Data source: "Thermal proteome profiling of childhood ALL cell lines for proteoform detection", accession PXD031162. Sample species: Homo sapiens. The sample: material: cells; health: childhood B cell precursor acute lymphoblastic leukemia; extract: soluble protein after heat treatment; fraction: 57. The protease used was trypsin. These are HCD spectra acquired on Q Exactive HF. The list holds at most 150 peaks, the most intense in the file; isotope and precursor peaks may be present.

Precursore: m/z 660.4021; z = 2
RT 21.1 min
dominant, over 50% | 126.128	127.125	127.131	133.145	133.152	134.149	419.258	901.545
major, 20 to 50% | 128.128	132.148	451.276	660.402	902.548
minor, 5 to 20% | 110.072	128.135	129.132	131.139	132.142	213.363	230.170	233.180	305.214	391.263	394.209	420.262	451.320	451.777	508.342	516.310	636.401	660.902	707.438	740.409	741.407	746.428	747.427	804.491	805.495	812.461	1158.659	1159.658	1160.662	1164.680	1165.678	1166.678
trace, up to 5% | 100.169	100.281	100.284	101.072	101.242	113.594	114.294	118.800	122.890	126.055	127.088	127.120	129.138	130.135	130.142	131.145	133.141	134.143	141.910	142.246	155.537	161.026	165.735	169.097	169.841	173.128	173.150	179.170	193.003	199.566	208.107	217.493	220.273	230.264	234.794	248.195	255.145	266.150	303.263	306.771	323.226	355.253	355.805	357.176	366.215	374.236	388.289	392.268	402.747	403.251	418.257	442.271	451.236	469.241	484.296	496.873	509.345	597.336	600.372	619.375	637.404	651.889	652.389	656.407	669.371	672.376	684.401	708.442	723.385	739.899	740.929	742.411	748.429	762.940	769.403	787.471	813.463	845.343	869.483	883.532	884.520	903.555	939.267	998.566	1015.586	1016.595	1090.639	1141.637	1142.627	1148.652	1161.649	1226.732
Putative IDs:
1. (tmtpro)-NPPAQGK(tmtpro), probability 99%
PTMs: a TMTpro tag on the N-terminus and a TMTpro tag on K7
Elemental formula: C46[13C]14H100N12[15N]4O16
Monoisotopic mass: 1318.7854 Da
Precursor mass error: +3.2 ppm
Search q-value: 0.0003
Source protein: RNA-binding protein 12 (RBM12, Q9NTZ6)
Protein's organism: Homo sapiens
Neutral mass: 1318.790 Da
Fragment matches: 451.320 y1, 508.342 y2, 636.401 y3, 707.438 y4, 804.491 y5, 402.747 y5++, 901.545 y6, 451.276 y6++, 419.258 b1, 516.310 b2, 684.401 b4, 812.461 b5, 869.483 b6, 619.375 y3-NH3, 787.471 y5-NH3, 884.520 y6-NH3, 391.263 a1, 656.407 a4, 651.889 precursor-NH3++, 660.402 precursor++, 169.097 PA internal, 266.150 PPA internal, 394.209 PPAQ internal, 101.072 Imm-Q, 305.214 whole tag, 126.128 reporter ion, 127.120 reporter ion, 127.125 reporter ion, 127.131 reporter ion, 128.128 reporter ion, 128.135 reporter ion, 129.132 reporter ion, 129.138 reporter ion, 130.135 reporter ion, 130.142 reporter ion, 131.139 reporter ion, 131.145 reporter ion, 132.142 reporter ion, 132.148 reporter ion, 133.141 reporter ion, 133.145 reporter ion, 133.152 reporter ion, 134.143 reporter ion, 134.149 reporter ion, 392.268 a1 13C, 403.251 y5++ 13C, 420.262 b1 13C, 451.777 y6++ 13C, 509.345 y2 13C, 637.404 y3 13C, 652.389 precursor-NH3++ 13C, 660.902 precursor++ 13C, 708.442 y4 13C, 805.495 y5 13C, 813.463 b5 13C, 902.548 y6 13C, 903.555 y6 13C2